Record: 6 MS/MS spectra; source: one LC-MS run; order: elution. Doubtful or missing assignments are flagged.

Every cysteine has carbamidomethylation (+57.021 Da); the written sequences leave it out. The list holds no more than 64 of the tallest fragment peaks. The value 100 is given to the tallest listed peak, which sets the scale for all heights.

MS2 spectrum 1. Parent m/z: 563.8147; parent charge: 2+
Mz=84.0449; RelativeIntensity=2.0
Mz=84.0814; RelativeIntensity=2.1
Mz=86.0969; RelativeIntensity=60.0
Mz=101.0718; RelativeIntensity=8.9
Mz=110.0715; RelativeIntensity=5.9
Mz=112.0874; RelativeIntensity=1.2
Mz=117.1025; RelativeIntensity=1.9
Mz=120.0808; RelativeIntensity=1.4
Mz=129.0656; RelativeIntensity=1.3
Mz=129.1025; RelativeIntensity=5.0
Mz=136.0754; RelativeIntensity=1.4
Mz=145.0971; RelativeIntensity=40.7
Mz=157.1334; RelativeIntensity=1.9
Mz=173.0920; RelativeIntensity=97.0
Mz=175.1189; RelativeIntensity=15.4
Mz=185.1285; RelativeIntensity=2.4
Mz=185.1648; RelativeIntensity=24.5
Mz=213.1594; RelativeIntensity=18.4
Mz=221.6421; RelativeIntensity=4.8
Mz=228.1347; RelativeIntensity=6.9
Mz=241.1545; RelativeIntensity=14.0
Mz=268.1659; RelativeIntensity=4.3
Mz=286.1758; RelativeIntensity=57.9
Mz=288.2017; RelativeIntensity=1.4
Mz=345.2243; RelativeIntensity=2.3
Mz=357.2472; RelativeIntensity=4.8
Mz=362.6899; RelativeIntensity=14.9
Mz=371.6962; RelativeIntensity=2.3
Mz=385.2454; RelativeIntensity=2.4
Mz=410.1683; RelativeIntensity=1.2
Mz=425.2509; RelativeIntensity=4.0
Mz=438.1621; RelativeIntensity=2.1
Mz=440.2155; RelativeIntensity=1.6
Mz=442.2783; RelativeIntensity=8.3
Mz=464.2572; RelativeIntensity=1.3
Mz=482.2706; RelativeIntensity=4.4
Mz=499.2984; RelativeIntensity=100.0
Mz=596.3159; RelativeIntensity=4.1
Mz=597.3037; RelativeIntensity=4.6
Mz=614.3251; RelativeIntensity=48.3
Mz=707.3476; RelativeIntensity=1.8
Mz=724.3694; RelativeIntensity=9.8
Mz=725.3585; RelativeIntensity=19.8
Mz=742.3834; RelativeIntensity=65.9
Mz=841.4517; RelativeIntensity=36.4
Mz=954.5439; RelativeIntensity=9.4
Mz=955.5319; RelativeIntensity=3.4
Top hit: VLTADNQIPR - 25%; else something unlisted - 75%
Fragment annotation:
742.3834 → b7+
86.0969 → L/I immonium
286.1758 → internal LTA
614.3251 → b6+
185.1648 → a2+
725.3585 → b7-NH3+
213.1594 → b2+
175.1189 → y1+
362.6899 → y6-H2O++
724.3694 → b7-H2O+
101.0718 → Q immonium
357.2472 → a4+
268.1659 → internal LTA-H2O
385.2454 → b4+
371.6962 → y6++
84.0449 → Q-NH3 immonium
112.0874 → R-NH3 immonium

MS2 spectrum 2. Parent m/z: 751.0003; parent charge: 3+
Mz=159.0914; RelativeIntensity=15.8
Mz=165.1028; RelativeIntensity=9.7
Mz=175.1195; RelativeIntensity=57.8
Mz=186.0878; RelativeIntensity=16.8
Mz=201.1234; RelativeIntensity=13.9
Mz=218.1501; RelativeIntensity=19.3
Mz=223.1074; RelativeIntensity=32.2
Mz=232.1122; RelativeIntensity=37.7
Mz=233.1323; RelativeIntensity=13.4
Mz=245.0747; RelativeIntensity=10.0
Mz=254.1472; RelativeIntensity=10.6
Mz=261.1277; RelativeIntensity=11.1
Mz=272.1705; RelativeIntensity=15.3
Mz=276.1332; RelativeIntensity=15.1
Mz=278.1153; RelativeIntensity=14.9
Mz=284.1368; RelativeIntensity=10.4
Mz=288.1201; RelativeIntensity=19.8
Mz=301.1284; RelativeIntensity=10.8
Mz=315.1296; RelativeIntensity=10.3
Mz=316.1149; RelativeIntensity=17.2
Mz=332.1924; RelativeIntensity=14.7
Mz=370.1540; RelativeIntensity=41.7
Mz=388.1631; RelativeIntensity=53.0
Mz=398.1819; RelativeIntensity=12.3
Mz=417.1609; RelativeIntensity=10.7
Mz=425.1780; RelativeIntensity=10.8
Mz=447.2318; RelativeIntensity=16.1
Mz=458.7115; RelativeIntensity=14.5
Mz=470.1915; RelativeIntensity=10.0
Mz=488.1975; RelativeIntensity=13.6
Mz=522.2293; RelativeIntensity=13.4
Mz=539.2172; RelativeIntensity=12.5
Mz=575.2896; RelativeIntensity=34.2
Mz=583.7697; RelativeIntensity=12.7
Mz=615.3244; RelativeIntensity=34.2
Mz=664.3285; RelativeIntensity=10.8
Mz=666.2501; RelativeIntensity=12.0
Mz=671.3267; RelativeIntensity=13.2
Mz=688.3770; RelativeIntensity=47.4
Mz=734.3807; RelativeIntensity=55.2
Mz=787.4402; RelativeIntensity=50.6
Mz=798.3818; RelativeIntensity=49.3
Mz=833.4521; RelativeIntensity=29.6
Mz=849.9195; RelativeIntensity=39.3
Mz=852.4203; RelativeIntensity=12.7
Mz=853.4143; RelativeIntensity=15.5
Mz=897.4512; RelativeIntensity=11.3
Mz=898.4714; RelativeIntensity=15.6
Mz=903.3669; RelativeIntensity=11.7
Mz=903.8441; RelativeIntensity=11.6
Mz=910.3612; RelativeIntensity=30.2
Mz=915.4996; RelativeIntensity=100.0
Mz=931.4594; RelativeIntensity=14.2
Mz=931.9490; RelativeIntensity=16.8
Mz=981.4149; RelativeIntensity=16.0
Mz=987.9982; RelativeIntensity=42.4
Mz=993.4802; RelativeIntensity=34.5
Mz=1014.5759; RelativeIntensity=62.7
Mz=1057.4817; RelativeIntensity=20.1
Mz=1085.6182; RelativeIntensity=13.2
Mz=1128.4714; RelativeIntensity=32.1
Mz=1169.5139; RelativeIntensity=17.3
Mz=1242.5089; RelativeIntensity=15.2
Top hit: no confident match
Seems to contain ions of: TADEAVQVIQSGQR, 2+, precursor 751.39. Ions: y1+ 175.1195, b3+ 288.1201, b4+ 417.1609, y4+ 447.2318, b5+ 488.1975, y5+ 575.2896, y6+ 688.3770, y7+ 787.4402, y8+ 915.4996, y9+ 1014.5759

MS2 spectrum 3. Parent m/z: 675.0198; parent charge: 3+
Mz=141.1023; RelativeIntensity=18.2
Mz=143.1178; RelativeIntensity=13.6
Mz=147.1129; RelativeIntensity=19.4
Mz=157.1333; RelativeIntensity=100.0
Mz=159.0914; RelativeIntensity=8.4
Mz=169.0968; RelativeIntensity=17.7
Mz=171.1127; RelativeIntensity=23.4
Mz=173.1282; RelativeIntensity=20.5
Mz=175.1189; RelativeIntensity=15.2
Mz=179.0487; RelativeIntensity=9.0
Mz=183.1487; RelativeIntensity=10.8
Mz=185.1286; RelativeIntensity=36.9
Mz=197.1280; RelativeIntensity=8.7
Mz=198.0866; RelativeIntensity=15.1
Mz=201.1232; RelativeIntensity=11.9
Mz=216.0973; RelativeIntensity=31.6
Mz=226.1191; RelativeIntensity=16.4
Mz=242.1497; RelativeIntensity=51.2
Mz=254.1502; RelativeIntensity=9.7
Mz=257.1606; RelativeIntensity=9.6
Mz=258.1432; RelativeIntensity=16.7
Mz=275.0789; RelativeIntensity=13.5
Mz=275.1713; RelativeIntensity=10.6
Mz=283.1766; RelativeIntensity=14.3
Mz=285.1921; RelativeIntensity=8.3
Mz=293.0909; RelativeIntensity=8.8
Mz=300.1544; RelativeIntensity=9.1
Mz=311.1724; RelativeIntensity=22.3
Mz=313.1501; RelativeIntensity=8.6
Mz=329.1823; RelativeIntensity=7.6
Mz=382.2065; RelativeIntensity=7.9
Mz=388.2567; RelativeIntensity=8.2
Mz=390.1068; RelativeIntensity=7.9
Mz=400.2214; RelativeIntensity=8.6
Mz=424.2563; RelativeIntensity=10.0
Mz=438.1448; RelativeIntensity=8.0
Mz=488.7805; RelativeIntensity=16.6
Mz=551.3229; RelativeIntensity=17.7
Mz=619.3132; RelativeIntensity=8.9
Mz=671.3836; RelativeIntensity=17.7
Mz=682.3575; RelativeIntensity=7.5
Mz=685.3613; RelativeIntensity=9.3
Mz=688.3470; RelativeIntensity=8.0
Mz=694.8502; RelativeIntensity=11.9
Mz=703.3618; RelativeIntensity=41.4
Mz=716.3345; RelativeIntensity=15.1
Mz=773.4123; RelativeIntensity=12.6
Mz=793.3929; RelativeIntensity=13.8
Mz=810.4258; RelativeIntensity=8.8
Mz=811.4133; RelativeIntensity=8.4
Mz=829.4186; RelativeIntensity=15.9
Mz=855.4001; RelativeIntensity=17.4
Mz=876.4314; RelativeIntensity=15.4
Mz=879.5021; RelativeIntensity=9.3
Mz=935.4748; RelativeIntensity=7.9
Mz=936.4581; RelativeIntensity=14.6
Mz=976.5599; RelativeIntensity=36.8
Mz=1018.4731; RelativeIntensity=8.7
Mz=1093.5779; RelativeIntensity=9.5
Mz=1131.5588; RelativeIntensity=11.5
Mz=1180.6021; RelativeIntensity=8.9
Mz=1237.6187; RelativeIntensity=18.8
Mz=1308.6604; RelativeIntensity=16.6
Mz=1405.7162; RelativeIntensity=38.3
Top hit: unidentified

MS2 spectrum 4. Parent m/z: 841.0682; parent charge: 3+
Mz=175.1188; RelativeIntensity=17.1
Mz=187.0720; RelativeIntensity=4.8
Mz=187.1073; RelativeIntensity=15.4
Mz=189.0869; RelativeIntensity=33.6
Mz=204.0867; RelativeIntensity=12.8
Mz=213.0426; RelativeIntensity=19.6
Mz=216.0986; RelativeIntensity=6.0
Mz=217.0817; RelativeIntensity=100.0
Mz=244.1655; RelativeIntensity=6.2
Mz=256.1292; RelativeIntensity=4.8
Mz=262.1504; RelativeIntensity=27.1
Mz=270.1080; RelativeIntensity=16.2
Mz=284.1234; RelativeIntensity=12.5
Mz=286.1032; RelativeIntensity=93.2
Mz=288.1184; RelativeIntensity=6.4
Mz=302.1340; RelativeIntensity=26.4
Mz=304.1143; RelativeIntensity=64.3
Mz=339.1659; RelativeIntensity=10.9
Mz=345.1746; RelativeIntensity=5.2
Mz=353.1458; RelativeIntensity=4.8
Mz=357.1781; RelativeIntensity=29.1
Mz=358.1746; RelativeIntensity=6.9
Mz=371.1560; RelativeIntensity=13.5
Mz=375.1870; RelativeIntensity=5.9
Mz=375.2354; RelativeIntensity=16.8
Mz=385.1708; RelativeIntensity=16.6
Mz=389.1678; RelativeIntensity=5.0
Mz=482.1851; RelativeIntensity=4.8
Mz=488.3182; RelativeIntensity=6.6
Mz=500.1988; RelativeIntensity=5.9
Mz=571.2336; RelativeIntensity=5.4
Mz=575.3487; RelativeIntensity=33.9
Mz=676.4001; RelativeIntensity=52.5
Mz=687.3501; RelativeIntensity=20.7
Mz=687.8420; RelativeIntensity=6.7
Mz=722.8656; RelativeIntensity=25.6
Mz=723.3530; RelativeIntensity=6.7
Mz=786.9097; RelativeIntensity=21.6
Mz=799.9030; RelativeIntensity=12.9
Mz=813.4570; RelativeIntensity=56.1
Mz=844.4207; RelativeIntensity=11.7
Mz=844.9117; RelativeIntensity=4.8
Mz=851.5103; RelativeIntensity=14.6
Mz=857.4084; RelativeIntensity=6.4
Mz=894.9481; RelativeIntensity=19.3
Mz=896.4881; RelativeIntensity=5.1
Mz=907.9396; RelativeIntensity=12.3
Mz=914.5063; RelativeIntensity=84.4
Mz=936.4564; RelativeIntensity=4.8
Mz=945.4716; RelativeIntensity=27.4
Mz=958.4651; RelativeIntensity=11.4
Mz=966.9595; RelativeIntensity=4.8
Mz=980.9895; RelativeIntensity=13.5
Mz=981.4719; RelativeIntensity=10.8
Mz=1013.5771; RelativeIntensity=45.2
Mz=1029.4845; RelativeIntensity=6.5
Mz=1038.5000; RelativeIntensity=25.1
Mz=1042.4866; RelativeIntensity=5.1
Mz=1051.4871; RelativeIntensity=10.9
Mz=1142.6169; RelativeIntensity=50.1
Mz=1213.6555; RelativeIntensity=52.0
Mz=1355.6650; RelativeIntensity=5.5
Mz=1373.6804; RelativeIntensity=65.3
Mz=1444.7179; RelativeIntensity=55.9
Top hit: unidentified

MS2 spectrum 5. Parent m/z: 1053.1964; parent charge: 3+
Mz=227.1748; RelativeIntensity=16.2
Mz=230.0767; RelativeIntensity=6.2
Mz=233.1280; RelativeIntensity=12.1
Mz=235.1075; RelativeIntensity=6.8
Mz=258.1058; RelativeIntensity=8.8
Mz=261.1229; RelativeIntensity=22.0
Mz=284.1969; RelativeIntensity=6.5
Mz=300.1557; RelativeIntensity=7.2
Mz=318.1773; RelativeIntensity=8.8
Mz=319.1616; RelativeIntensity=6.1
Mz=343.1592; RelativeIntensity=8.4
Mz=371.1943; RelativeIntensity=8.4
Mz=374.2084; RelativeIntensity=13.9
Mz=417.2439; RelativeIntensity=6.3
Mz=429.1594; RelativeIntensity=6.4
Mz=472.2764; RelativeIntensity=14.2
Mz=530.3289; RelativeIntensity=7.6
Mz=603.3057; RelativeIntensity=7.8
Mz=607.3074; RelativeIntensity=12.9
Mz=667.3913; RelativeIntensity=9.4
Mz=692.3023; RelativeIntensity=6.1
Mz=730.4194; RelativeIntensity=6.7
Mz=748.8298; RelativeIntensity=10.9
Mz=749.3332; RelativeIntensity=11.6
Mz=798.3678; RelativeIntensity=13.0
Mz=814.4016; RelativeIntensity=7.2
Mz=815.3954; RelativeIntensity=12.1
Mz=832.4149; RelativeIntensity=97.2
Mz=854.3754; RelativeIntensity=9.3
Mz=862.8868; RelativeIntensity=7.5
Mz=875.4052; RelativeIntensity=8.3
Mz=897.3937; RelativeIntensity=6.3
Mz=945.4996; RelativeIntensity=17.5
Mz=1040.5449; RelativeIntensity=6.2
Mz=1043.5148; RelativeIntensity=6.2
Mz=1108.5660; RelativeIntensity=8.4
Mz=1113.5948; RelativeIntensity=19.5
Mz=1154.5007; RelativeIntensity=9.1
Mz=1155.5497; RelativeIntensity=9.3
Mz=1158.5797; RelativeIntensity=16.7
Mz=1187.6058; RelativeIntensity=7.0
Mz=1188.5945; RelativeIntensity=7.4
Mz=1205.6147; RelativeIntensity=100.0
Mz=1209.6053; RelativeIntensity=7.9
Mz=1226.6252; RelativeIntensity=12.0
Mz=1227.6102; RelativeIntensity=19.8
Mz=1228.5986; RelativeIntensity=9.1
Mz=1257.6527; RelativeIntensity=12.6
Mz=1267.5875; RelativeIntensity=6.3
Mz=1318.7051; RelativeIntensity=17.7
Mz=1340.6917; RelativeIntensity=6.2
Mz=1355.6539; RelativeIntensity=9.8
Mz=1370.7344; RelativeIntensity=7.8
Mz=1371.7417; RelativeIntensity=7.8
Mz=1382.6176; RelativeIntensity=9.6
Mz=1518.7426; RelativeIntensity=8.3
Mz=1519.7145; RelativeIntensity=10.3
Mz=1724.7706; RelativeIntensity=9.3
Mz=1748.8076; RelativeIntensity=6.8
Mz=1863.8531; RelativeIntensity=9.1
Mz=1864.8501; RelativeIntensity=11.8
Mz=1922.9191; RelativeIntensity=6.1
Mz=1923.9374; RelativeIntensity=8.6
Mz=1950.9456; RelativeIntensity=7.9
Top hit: no peptide assigned
Seems to contain ions of: ILGEATMYADNIDTEYEADMELHLVNGK, 3+, precursor 1052.49. Ions: b2+ 227.1748, b3+ 284.1969, y3+ 318.1773, y4+ 417.2439, y5+ 530.3289, y6+ 667.3913, y11+ 1226.6252, y12+ 1355.6539, y15+ 1748.8076, y16+ 1863.8531

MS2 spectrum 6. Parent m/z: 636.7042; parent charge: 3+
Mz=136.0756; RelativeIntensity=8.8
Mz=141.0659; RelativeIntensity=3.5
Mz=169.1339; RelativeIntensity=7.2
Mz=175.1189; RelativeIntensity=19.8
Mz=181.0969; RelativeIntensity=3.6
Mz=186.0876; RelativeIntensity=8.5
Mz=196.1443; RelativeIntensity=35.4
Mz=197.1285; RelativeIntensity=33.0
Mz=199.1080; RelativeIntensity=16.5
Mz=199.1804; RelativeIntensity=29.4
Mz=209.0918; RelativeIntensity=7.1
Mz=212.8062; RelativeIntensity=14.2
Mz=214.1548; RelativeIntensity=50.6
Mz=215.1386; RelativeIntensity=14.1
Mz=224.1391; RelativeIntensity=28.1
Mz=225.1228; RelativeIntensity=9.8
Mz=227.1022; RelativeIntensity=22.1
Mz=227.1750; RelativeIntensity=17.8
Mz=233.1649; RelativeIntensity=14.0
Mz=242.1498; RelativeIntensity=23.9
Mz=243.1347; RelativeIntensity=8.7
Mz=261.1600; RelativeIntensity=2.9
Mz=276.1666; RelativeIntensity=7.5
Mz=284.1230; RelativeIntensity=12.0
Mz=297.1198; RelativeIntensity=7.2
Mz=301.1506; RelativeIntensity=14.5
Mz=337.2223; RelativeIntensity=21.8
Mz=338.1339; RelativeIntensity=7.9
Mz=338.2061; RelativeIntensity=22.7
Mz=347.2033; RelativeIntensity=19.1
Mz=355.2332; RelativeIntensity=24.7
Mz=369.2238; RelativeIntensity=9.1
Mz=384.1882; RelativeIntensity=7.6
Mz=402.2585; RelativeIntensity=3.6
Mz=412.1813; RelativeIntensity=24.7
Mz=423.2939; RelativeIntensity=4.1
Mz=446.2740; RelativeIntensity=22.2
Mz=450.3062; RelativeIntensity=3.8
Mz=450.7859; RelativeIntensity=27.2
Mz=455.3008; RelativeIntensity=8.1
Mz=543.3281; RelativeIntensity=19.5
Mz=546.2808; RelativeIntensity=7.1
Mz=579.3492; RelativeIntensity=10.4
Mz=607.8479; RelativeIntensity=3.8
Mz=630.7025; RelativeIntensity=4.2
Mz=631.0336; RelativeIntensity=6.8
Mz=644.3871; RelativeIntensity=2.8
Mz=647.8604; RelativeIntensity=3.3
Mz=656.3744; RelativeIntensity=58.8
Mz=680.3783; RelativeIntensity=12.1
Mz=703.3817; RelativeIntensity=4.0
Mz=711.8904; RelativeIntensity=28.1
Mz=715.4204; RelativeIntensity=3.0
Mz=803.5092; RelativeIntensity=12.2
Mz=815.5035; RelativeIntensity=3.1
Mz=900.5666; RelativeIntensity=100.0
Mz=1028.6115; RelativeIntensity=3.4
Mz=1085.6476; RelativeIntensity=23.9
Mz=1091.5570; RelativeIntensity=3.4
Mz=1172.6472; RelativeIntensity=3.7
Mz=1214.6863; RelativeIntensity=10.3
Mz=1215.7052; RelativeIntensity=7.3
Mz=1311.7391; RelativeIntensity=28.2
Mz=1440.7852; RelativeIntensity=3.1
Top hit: unassigned

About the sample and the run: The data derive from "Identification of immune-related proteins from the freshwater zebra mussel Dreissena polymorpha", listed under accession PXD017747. This sample is of Dreissena polymorpha origin. The study looks for immune proteins of the zebra mussel Dreissena polymorpha by exposing pooled hemolymph ex vivo for 4 h to the protozoan Cryptosporidium parvum or to RNA poly I:C (a virus mimic), against unexposed controls. Hemocytes and plasma were analysed separately by label-free shotgun proteomics, with five replicates per condition and compartment. Proteolysis was carried out with trypsin. Instrument = Q Exactive HF.